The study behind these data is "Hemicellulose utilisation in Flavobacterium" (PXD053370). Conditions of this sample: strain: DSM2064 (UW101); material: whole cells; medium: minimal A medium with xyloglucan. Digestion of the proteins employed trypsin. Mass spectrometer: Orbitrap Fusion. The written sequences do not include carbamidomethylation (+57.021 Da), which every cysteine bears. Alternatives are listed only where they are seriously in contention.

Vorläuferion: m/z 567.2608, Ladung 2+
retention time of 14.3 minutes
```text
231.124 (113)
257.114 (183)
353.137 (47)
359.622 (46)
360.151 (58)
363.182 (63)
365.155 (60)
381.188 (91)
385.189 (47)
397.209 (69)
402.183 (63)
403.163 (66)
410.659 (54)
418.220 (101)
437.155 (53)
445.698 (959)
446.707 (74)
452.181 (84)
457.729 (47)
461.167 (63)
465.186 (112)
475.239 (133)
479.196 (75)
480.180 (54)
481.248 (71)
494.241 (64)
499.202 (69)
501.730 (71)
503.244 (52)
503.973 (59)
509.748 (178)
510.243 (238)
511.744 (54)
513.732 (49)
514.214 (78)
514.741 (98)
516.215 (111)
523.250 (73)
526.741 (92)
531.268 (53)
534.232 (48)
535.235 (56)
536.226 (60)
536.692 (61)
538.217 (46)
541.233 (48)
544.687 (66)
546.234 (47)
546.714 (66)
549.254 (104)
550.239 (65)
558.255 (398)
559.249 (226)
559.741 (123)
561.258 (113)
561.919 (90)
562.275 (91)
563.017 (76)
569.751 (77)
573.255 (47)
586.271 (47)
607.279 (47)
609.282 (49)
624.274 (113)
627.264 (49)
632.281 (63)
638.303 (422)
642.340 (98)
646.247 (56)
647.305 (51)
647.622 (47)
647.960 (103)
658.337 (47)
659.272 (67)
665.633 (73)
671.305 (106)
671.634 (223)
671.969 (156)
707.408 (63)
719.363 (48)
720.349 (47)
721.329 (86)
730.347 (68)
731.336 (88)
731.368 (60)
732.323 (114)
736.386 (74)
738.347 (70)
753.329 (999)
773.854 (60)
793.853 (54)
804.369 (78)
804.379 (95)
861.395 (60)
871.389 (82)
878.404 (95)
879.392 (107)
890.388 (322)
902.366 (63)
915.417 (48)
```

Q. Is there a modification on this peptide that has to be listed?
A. None to report.

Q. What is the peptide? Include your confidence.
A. DKHDYGWGR, 99%

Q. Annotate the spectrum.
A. y6 at 753.33, y7 2+ at 445.70, y5 at 638.30, precursor-H2O 2+ at 558.26, y7 at 890.39, y8 2+ at 509.75, y4 at 475.24, y3 at 418.22, b3 at 381.19, b5 at 659.27, b3-H2O at 363.18, b7 at 902.37

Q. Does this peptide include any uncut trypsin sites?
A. 1; cleavage was missed after K2.

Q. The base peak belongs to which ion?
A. The signal at m/z 753.329 is annotated y6: the last 6 residues (DYGWGR), charge 1+.

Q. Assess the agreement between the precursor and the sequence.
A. m/z calculated: 567.2598. Resulting error: +1.8 ppm.